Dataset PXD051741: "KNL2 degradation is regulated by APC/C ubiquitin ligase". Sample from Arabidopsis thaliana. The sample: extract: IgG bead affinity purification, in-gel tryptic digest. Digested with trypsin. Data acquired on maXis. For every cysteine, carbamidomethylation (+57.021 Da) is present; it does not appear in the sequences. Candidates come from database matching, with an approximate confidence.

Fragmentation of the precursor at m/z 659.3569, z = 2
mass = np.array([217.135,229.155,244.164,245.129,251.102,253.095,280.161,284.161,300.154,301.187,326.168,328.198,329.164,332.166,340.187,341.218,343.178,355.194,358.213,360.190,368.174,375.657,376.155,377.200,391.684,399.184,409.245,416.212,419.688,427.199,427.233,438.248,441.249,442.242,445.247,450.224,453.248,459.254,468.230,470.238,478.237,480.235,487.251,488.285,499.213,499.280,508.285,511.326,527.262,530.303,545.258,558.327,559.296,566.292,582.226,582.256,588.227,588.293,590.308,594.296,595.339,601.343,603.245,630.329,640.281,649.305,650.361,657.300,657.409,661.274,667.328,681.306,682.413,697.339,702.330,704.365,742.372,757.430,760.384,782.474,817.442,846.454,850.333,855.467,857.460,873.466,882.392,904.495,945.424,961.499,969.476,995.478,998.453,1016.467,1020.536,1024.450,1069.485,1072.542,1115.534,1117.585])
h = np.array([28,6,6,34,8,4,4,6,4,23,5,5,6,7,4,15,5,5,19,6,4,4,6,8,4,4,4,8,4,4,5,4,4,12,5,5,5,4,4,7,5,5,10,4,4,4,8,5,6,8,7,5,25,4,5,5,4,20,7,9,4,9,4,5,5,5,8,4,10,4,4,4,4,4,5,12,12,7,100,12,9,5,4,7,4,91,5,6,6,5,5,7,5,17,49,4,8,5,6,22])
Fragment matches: 760.384 -> y(8) | 873.466 -> y(9) | 1020.536 -> y(10) | 245.129 -> int(PF) | 217.135 -> int(PF-CO) | 559.296 -> y(11)²⁺ | 301.187 -> y(3) | 1117.585 -> y(11) | 588.293 -> y(6) | 358.213 -> int(LPF) | 742.372 -> y(8)-H2O | 487.251 -> y(5) | 416.212 -> y(4) | 855.467 -> y(9)-H2O | 244.164 -> y(2) | 284.161 -> y(3)-NH3 | 558.327 -> b(5) | 445.247 -> b(4) | 427.233 -> b(4)-H2O | 280.161 -> b(3)-H2O | 399.184 -> y(4)-NH3
Match: SLPFITATADGPK
Reliability: almost certain, 99%
Mods: none | Error: +1.2 ppm | Matched intensity: 51% | Bonds covered: 9 of 12 | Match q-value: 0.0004 | Cleavage: one end was not made by the enzyme | Order not shown by the fragments: S1-L2, T6-A7, P12-K13